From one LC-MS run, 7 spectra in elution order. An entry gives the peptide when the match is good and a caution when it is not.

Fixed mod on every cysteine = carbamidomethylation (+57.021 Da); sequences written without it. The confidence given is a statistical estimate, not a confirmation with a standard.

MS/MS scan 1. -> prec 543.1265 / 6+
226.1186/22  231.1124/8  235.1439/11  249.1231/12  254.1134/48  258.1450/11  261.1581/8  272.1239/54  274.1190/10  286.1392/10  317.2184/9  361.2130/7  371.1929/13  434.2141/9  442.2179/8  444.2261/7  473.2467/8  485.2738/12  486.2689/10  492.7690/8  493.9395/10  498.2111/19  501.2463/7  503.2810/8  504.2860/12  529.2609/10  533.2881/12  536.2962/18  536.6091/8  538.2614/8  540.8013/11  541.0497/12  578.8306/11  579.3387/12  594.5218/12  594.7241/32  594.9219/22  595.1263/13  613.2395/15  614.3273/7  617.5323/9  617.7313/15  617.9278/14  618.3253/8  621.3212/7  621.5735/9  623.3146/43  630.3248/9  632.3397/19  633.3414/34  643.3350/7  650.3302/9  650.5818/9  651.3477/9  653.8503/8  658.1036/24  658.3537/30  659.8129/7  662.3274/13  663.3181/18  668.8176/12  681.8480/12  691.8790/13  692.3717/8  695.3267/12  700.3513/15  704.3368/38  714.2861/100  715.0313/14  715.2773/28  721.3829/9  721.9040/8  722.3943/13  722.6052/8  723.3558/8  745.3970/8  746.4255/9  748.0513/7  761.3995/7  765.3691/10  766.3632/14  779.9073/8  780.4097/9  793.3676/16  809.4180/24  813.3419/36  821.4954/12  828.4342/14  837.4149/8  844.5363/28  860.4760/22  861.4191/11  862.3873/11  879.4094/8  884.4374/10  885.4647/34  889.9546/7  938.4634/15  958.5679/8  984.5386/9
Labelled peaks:
536.2962	y9^2+
722.3943	b7
258.1450	a3
286.1392	b3
Peptide: GLDPNKPLGSN(deam)GRRPIHVASDYGHLNVIQK [20%]; else GLDPN(deam)KPLGSNGRRPIHVASDYGHLNVIQK [10%]; else GLDPNKPLGSNGRRPIHVASDYGHLNVIQK as its M+1 isotope [5%]; else none of these [65%]

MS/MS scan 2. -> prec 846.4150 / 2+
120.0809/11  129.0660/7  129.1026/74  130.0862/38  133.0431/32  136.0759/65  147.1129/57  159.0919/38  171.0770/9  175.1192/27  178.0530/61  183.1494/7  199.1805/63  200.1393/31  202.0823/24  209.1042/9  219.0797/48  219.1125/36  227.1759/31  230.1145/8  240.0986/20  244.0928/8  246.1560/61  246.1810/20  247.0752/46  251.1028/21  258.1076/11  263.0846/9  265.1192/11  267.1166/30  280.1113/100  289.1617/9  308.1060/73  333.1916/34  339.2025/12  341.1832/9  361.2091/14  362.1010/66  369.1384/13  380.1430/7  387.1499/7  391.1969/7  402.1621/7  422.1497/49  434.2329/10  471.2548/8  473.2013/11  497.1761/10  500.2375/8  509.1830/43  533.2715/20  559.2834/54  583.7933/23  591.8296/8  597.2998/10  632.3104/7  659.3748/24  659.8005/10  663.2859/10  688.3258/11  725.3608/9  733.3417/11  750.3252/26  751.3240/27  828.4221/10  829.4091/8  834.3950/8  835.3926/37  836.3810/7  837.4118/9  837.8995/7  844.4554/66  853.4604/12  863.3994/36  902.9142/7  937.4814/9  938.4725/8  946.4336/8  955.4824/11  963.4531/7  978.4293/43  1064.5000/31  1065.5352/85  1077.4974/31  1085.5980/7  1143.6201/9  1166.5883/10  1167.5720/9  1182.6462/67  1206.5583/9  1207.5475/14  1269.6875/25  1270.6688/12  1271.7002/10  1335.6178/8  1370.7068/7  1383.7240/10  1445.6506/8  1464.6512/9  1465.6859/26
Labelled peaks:
280.1113	a2
129.1026	y1-H2O
308.1060	b2
1182.6462	y11
844.4554	y8
147.1129	y1
422.1497	b3
509.1830	b4
130.0862	y1-NH3
133.0431	a1
1269.6875	y12
659.3748	y6
246.1810	y2
361.2091	y3
339.2025	PLQ internal
120.0809	imm. F
955.4824	y9-NH3
1383.7240	y13
471.2548	y4-H2O
591.8296	y11^2+
1445.6506	b13
1085.5980	y10
Peptide: CFNSPLQGQGLQDVK as its M+1 isotope [99%]

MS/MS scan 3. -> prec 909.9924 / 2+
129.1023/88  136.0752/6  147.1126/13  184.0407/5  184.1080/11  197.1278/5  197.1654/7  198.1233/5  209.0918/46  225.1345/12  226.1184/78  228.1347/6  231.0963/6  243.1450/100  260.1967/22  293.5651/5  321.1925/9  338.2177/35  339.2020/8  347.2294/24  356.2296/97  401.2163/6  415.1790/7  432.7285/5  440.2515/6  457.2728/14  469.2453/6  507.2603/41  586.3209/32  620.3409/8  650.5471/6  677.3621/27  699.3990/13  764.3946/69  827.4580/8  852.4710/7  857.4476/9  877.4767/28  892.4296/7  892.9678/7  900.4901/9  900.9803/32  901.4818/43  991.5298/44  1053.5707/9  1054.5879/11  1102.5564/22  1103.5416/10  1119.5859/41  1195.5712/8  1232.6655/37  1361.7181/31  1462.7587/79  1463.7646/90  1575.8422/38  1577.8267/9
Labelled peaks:
243.1450	b2
356.2296	b3
1463.7646	y13 13C
129.1023	y1-H2O
1462.7587	y13
226.1184	b2-NH3
764.3946	y7
991.5298	y9
901.4818	prec-NH3^2+ 13C
507.2603	y4
1119.5859	y10
1575.8422	y14
1232.6655	y11
338.2177	b3-H2O
900.9803	prec-NH3^2+
586.3209	b5
1361.7181	y12
877.4767	y8
677.3621	y6
347.2294	y3
1102.5564	y10-NH3
260.1967	y2
457.2728	b4
147.1126	y1
699.3990	b6
225.1345	b2-H2O
1054.5879	b9
900.4901	prec-H2O^2+
620.3409	y5
827.4580	b7
339.2020	b3-NH3
852.4710	y15^2+
228.1347	NL internal
231.0963	TE internal
440.2515	b4-NH3
Peptide: NKITELQNLSGLCSLK as its M+1 isotope [99%]

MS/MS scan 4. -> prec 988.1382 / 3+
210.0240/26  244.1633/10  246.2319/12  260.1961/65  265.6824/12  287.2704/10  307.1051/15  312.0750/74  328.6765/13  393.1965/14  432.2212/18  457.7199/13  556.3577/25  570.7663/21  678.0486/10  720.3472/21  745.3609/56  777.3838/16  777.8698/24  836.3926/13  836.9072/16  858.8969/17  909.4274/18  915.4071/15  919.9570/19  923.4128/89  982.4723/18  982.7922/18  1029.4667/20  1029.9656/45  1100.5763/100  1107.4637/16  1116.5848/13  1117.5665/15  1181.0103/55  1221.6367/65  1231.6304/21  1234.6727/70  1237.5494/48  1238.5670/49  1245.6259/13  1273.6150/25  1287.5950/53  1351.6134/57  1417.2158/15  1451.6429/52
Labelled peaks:
923.4128	b14^2+
260.1961	y2
1351.6134	b22^2+
1181.0103	b19^2+
1237.5494	b20^2+
1029.9656	b16^2+ 13C
720.3472	b11^2+
570.7663	b9^2+
1029.4667	b16^2+
858.8969	b13^2+
777.3838	b12^2+
393.1965	b6^2+
457.7199	b7^2+
1116.5848	y10
328.6765	b5^2+
1245.6259	y11
Peptide: RRDVEEEPEWLNYEPDSSEIVELK as its M+1 isotope [99%]

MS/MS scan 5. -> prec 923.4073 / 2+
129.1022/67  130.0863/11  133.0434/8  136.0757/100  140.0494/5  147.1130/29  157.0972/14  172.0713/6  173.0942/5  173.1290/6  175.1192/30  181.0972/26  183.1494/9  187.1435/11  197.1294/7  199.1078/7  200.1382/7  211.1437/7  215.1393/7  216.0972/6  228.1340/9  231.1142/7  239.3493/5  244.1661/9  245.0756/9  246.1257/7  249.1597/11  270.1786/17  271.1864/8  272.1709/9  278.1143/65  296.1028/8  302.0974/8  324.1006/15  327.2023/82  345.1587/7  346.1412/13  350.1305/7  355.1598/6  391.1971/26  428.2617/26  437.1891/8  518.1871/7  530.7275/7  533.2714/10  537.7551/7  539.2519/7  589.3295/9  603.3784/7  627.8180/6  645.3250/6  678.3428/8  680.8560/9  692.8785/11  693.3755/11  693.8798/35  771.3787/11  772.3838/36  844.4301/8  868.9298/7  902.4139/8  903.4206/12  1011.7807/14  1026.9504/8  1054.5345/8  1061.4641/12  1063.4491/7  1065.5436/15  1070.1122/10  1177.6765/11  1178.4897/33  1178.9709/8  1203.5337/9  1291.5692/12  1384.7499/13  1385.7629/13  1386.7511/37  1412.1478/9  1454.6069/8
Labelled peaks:
136.0757	imm. Y
278.1143	b2
772.3838	y7 13C
175.1192	y1
391.1971	b3
428.2617	y4
903.4206	y8 13C
771.3787	y7
272.1709	y2
902.4139	y8
133.0434	imm. C(cam)
Peptide: YNLYIDCMPMDGVPR as its M+2 isotope [90%]

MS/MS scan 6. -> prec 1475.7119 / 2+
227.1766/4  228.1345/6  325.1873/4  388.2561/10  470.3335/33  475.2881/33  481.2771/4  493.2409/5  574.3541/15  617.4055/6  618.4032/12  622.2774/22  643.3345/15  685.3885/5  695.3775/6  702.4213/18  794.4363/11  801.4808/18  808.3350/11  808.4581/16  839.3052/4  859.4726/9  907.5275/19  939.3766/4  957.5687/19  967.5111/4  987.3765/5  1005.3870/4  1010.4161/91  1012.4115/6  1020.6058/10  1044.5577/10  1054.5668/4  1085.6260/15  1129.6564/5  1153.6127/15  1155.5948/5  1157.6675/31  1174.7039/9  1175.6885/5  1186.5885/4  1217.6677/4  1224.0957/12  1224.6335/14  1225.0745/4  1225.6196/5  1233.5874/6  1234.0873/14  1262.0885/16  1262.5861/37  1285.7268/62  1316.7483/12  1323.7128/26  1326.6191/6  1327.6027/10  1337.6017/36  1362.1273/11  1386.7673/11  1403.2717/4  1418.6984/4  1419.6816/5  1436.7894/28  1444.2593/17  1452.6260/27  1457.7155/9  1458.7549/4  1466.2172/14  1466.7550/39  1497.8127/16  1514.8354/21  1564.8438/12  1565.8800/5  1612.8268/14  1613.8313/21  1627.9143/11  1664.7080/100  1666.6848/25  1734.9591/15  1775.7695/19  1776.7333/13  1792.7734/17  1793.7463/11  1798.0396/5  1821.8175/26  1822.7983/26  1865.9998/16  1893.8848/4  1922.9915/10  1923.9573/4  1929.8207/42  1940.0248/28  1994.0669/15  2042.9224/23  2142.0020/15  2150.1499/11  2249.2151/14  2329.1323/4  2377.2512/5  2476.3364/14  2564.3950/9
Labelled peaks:
1664.7080	y14
1010.4161	y8
1285.7268	b12
1929.8207	y16
1262.5861	y22^2+ 13C
1337.6017	y11
1157.6675	b11
1940.0248	b18
1452.6260	y12
2042.9224	y17
622.2774	y4
1613.8313	b15 13C
907.5275	b9
1775.7695	y15-NH3
1792.7734	y15
1497.8127	b14
1262.0885	y22^2+
808.4581	b8
2142.0020	y18
1466.2172	prec-H2O^2+
1234.0873	y21^2+ 13C
1612.8268	b15
808.3350	y6
1362.1273	y24^2+
1020.6058	b10
1922.9915	b18-NH3
1326.6191	y23^2+
228.1345	NL internal
695.3775	b7
1233.5874	y21^2+
1155.5948	b22-H2O^2+
325.1873	PNL internal
1418.6984	y25^2+
939.3766	y7
227.1766	b2
1225.0745	y21-NH3^2+
Peptide: IIAEGPNLVIHQPDDVLDAMGEWCTR as its M+1 isotope [99%]

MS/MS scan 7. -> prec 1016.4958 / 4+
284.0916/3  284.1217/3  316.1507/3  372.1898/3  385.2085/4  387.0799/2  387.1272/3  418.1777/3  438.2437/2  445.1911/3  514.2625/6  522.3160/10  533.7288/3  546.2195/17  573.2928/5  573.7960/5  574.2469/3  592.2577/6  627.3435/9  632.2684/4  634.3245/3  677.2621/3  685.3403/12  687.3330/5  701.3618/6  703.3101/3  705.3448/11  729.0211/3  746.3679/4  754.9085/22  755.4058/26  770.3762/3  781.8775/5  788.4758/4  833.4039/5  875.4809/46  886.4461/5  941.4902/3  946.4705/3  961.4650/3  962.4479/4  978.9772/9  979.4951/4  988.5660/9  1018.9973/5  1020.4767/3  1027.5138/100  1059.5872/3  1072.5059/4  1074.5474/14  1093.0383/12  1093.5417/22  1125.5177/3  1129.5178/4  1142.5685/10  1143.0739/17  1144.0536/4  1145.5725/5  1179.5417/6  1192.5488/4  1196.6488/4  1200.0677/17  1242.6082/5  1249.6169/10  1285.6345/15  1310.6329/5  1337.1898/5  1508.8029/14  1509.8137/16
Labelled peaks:
1027.5138	y18^2+
875.4809	y7
755.4058	y13^2+ 13C
1093.5417	y19^2+ 13C
754.9085	y13^2+
1200.0677	y21^2+
1143.0739	y20^2+ 13C
546.2195	PGEFD internal
1509.8137	y13 13C
1508.8029	y13
1074.5474	b9
1093.0383	y19^2+
685.3403	y18^3+
705.3448	b6
522.3160	y4
1142.5685	y20^2+
1249.6169	y22^2+
988.5660	y8
978.9772	y17^2+
592.2577	b5
1018.9973	y18-NH3^2+
833.4039	b7
1145.5725	b10
687.3330	b6-H2O
1196.6488	y10
385.2085	VAVD internal
1059.5872	y9
284.1217	PGE internal
316.1507	b3
729.0211	y19^3+
961.4650	b8
634.3245	PTNHAL internal
941.4902	y16-H2O^2+
445.1911	b4
574.2469	b5-H2O
438.2437	y7^2+
Peptide: SLDEFLQQLASCVAVDVMPGEFDPTNHALPQQPLHR as its M+3 isotope [99%]

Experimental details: organism=Nematostella vectensis. The study compares proteomes, especially toxin abundances, across life stages of the sea anemone Nematostella vectensis. Unfertilized eggs (4 replicates) were re-run separately from other stages to avoid carry-over of abundant adult toxins, and one adult female sample was re-run for comparability with the earlier dataset. Digest: trypsin. MS2 spectra: HCD, acquired on Q Exactive.